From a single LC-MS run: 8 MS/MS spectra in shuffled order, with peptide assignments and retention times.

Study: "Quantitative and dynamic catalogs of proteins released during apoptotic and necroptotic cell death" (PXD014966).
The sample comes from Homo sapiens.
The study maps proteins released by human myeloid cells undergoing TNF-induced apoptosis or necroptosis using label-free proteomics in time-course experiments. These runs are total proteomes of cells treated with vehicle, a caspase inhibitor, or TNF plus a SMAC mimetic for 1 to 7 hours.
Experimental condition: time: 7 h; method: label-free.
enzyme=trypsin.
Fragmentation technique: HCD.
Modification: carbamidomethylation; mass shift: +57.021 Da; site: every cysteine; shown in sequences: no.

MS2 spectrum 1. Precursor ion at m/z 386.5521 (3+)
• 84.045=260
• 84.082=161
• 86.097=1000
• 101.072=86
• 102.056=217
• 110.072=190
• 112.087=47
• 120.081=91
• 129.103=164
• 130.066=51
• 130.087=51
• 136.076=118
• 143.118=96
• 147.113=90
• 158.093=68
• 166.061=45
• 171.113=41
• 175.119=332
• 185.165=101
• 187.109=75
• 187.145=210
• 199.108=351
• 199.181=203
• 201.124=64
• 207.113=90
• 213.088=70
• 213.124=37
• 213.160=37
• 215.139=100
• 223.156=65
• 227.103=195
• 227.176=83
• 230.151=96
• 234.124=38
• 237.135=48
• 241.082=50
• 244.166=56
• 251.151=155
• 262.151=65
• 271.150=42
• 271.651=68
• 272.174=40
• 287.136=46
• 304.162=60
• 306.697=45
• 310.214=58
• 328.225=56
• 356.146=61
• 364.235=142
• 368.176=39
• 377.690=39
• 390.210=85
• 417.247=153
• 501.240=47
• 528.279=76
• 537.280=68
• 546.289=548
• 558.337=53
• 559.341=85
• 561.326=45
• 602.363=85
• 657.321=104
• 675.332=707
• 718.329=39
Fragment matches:
imm. Q-NH3: 84.045
imm. L/I: 86.097
imm. Q: 101.072
imm. H: 110.072
imm. R-NH3: 112.087
imm. Y: 136.076
y1-NH3: 158.093
y1: 175.119
a2: 199.181
b2: 227.176
y2: 262.151
b3: 364.235
y3: 390.210
y4-NH3: 501.240
Peptide candidates:
  LLHIYQQSR | high
RT: 38.5 min

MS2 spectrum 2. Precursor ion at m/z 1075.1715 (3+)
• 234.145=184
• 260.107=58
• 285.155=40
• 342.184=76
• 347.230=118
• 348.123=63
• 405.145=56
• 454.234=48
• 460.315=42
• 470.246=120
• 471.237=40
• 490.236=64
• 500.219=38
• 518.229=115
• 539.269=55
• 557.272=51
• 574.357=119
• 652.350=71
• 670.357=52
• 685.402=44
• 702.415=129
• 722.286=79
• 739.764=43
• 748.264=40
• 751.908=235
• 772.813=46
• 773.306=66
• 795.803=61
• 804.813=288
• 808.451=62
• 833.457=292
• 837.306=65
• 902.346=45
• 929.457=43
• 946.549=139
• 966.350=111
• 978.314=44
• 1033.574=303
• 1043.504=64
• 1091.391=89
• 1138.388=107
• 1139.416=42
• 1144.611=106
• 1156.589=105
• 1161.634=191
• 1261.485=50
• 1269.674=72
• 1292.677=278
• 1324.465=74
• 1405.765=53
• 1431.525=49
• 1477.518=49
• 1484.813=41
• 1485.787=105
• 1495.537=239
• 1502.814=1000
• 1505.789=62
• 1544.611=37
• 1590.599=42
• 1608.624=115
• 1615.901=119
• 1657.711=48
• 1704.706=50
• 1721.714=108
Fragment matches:
y2: 234.145
internal-MQ: 260.107
internal-GNI: 285.155
internal-PIM: 342.184
y3: 347.230
b3: 348.123
b4: 405.145
b5-CH4SO: 454.234
y4: 460.315
internal-PIMQ: 470.246
a5: 490.236
b5-H2O: 500.219
b5: 518.229
y5: 574.357
internal-PIMQSI: 670.357
y6: 702.415
b7: 722.286
y13^2: 751.908
y14^2: 808.451
y7: 833.457
b8: 837.306
y8: 946.549
b9: 966.350
y9: 1033.574
y10-NH3: 1144.611
y10: 1161.634
y11: 1292.677
b13: 1324.465
y12: 1405.765
b15-H2O: 1477.518
y13-H2O: 1484.813
y13-NH3: 1485.787
b15: 1495.537
y13: 1502.814
b16-H2O: 1590.599
b16: 1608.624
y14: 1615.901
b17-CH4SO: 1657.711
b17: 1721.714
Peptide candidates:
  AM[Oxidation]EGLGM[Oxidation]DEGDGEGNILPIMQSIMQNLLSK | high
RT: 99.0 min

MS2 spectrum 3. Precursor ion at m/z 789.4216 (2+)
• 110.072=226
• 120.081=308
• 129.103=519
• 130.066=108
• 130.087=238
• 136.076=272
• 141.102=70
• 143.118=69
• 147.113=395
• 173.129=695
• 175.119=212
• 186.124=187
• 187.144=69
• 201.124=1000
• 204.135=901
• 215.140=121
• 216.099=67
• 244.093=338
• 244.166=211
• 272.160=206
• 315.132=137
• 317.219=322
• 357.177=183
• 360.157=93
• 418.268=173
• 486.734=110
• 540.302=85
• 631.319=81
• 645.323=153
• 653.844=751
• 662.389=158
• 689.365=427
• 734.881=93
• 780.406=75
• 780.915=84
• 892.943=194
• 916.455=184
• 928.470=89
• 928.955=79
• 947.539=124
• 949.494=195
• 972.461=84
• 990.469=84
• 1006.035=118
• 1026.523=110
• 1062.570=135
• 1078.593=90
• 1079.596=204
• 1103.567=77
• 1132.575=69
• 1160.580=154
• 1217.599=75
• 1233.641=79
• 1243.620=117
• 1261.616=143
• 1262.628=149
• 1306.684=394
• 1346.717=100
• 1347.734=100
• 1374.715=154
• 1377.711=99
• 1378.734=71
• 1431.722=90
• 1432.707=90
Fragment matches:
imm. F: 120.081
y1-H2O: 129.103
y1-NH3: 130.087
y1: 147.113
a2: 173.129
y2-H2O: 186.124
internal-TL-CO: 187.144
b2: 201.124
y2: 204.135
internal-TL: 215.140
a3: 244.166
b3: 272.160
y3: 317.219
internal-PFD: 360.157
y4: 418.268
y11^2: 653.844
y6: 662.389
y12^2: 689.365
p-NH3^2: 780.915
b8: 916.455
y8: 947.539
y9: 1062.570
a10: 1132.575
b10: 1160.580
b11-H2O: 1243.620
b11: 1261.616
b11+i: 1262.628
y11: 1306.684
a12: 1346.717
b12: 1374.715
y12: 1377.711
b13: 1431.722
Peptide candidates:
  SLAPFDREPFTLGK | high
RT: 78.3 min

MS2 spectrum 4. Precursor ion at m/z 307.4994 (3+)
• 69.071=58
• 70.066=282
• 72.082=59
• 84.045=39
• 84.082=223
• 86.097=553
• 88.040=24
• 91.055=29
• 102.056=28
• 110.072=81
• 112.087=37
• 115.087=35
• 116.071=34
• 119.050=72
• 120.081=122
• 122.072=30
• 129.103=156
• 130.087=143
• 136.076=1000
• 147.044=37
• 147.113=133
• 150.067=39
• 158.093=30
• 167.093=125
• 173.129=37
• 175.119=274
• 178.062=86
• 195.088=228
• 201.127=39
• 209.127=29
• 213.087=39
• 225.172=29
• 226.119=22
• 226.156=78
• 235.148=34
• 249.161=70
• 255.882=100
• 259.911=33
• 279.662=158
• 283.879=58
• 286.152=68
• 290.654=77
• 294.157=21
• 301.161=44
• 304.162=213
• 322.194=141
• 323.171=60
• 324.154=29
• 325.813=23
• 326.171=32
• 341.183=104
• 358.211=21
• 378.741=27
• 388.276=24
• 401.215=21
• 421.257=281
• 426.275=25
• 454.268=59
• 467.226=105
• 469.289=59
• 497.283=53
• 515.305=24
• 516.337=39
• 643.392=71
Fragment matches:
imm. P: 70.066
imm. E-H2O: 84.045
imm. K-NH3: 84.082
imm. L/I: 86.097
imm. D: 88.040
imm. E: 102.056
imm. R-NH3: 112.087
imm. Y: 136.076
y1-NH3: 158.093
y1: 175.119
b2-NH3: 209.127
internal-PD: 213.087
b2: 226.156
y2-H2O: 286.152
y2: 304.162
b3-H2O: 323.171
b3-NH3: 324.154
internal-PDI: 326.171
b3: 341.183
a4: 426.275
b4: 454.268
y3: 467.226
Peptide candidates:
  KPDIYER | high
RT: 18.1 min

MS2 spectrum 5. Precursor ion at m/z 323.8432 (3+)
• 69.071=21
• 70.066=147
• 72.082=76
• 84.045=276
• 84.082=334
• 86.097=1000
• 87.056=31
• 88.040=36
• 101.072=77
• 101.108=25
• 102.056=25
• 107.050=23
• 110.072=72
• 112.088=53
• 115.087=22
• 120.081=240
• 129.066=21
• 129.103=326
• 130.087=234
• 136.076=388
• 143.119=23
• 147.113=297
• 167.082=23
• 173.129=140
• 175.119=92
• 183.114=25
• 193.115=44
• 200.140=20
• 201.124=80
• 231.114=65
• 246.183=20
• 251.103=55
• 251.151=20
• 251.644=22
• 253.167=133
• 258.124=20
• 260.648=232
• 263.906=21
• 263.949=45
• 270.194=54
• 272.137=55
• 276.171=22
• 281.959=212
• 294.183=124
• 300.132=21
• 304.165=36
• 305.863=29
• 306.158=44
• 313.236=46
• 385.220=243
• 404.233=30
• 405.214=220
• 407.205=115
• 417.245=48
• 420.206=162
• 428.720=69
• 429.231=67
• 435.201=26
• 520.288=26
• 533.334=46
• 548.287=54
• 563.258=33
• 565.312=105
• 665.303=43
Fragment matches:
imm. Q-NH3: 84.045
imm. K-NH3: 84.082
imm. L/I: 86.097
imm. D: 88.040
imm. Q: 101.072
imm. K: 101.108
imm. R-NH3: 112.088
imm. F: 120.081
y1-H2O: 129.103
y1-NH3: 130.087
imm. Y: 136.076
y1: 147.113
b3^2: 193.115
b2-NH3: 253.167
b2: 270.194
internal-RD: 272.137
y2-H2O: 276.171
y2: 294.183
b3: 385.220
y3-H2O: 404.233
y3-NH3: 405.214
y6-NH3^2: 420.206
y6^2: 428.720
internal-RDY: 435.201
a4: 520.288
b4: 548.287
internal-RDYQ: 563.258
Peptide candidates:
  LRDYQFK | high
RT: 29.1 min

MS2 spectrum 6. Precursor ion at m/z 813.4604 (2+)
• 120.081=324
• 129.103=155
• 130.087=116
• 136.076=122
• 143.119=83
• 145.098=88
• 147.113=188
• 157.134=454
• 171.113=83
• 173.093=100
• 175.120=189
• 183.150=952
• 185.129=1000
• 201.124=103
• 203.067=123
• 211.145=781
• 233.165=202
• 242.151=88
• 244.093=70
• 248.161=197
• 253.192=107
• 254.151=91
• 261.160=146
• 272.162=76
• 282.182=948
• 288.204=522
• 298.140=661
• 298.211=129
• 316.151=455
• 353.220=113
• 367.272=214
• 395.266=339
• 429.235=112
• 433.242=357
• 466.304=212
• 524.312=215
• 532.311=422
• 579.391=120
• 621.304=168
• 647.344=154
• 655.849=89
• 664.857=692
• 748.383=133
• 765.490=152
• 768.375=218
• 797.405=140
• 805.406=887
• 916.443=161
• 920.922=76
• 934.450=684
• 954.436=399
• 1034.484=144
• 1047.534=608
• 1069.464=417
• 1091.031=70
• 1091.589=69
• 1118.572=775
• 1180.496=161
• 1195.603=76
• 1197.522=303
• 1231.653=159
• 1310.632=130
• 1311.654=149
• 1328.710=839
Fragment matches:
y1-H2O: 129.103
y1-NH3: 130.087
y1: 147.113
a2: 157.134
internal-IP-CO: 183.150
b2: 185.129
internal-IP: 211.145
y2: 248.161
internal-PLA: 282.182
internal-TDV-H2O: 298.140
b3: 298.211
internal-TDV: 316.151
a4: 367.272
b4: 395.266
y4: 433.242
internal-PLALE: 524.312
y5: 532.311
b6: 579.391
y6: 647.344
y13-H2O^2: 655.849
y13^2: 664.857
y7: 748.383
y8: 805.406
y9-H2O: 916.443
y9: 934.450
y10: 1047.534
y11: 1118.572
y12: 1231.653
y13: 1328.710
Peptide candidates:
  ALIPLALEGTDVGQTK | high
RT: 90.0 min

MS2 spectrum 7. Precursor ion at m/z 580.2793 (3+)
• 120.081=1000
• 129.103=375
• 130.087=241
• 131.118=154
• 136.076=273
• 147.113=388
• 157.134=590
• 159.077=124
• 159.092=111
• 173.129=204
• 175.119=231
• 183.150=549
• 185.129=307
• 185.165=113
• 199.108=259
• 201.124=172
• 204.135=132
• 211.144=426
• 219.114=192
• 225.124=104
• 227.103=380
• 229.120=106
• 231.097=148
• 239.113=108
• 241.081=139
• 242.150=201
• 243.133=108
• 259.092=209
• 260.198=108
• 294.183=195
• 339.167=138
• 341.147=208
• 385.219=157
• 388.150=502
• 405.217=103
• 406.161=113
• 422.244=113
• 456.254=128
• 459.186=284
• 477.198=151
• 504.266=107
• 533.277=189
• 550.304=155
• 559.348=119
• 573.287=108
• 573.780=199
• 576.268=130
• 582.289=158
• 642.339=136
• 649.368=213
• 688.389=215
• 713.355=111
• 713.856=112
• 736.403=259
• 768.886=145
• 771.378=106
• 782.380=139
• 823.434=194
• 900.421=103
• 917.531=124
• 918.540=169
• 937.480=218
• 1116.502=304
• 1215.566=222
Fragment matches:
imm. F: 120.081
y1-H2O: 129.103
y1-NH3: 130.087
y1: 147.113
internal-PE-CO: 199.108
internal-FA: 219.114
internal-PE: 227.103
a2: 231.097
b2-H2O: 241.081
b2: 259.092
y2: 294.183
internal-PEN: 341.147
b3-H2O: 388.150
y3-NH3: 405.217
b3: 406.161
y3: 422.244
b4-H2O: 459.186
b4: 477.198
y4-NH3: 533.277
y4: 550.304
y10-H2O^2: 573.287
y10-NH3^2: 573.780
b5: 576.268
y10^2: 582.289
y5: 649.368
y6: 736.403
y7: 823.434
y8: 937.480
Peptide candidates:
  EEFAVPENSSVQQFK | high
RT: 63.7 min

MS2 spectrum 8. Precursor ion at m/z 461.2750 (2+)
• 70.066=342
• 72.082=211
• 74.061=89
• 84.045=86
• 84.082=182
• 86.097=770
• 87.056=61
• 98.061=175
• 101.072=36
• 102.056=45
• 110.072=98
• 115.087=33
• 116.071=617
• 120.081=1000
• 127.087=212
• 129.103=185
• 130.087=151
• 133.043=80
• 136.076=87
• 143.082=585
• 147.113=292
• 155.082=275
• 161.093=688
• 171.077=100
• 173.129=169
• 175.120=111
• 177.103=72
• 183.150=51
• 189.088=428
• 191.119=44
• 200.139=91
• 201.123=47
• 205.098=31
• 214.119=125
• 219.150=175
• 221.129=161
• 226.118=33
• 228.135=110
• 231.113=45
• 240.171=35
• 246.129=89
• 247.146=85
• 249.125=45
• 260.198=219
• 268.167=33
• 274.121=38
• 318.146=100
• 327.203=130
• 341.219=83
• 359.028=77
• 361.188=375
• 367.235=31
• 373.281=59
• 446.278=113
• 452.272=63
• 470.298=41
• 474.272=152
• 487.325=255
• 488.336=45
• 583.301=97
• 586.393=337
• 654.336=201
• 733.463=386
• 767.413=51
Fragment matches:
imm. V: 72.082
imm. T: 74.061
imm. K-NH3: 84.082
imm. L/I: 86.097
imm. N: 87.056
imm. F: 120.081
y1-H2O: 129.103
y1-NH3: 130.087
y1: 147.113
a2: 161.093
b2-H2O: 171.077
b2: 189.088
internal-NI-CO: 200.139
internal-VN: 214.119
internal-FV-CO: 219.150
internal-TF-CO: 221.129
internal-NI: 228.135
internal-TF-H2O: 231.113
internal-FV: 247.146
internal-TF: 249.125
y2: 260.198
b3-H2O: 318.146
internal-VNI: 327.203
internal-NIL: 341.219
internal-FVN: 361.188
y6^2: 367.235
y3: 373.281
p-H2O^2: 452.272
y4-NH3: 470.298
internal-FVNI: 474.272
y4: 487.325
y5: 586.393
y6: 733.463
Peptide candidates:
  STFVNILK | high
RT: 68.9 min